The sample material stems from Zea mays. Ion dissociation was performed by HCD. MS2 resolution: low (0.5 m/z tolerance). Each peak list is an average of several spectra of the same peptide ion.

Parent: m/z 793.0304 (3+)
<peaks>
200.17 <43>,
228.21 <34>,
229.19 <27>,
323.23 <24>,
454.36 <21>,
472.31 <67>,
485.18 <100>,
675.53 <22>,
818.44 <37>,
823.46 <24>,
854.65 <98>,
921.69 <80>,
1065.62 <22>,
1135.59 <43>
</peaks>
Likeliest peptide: DENIVVFM(ox)YDDIAHSPENPR
Match probability: 60%
Assignments: y10 1135.59; y14²⁺ 854.65; b4 472.31; y7-H2O 818.44; y8²⁺ or b4-H2O 454.36